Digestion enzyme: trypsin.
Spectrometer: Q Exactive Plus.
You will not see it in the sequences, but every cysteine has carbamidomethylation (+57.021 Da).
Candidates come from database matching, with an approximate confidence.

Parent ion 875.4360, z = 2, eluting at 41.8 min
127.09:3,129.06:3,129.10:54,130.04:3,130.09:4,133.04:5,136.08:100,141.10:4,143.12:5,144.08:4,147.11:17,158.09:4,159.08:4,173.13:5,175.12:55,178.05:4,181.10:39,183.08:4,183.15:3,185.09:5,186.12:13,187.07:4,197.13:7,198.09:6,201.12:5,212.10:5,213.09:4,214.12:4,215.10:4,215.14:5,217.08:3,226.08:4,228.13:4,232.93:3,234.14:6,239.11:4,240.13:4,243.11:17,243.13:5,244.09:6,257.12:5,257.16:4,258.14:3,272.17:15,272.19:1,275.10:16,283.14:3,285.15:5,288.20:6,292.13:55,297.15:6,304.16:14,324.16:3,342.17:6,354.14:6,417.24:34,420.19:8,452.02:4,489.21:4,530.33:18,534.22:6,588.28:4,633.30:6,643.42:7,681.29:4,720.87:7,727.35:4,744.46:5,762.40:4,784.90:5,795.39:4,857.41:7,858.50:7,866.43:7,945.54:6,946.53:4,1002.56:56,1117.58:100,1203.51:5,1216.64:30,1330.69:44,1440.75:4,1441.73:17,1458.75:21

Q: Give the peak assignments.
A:
  175.12 y1 +R
  304.16 y2 +E
  417.24 y3 +L
  530.33 y4 +I
  643.42 y5 +L
  744.46 y6 +T
  858.50 y7 +N
  945.54 y8 +S
  1002.56 y9 +G
  1117.58 y10 +D
  1216.64 y11 +V
  1330.69 y12 +N
  1458.75 y13 +Q
  292.13 b2 +YQ
  420.19 b3 +Q
  534.22 b4 +N
  633.30 b5 +V
  158.09 y1-NH3
  1440.75 y13-H2O
  1441.73 y13-NH3
  720.87 y13-H2O++
  784.90 y14-H2O++
  275.10 b2-NH3
  866.43 prec-H2O++
  186.12 internal NV-CO
  197.13 internal TL-H2O
  214.12 internal NV
  215.10 internal VD
  215.14 internal TL
  243.11 internal QN
  243.13 internal LE
  257.12 internal QQ
  342.17 internal QNV
  136.08 immonium Y

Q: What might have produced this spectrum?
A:
* YQQNVDGSNTLILER	highly likely

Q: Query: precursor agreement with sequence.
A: The m/z calculates to 875.4419, so the error is -6.8 ppm.

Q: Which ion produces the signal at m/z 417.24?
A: m/z 417.24: y3, the last 3 residues (LER), charge 1+.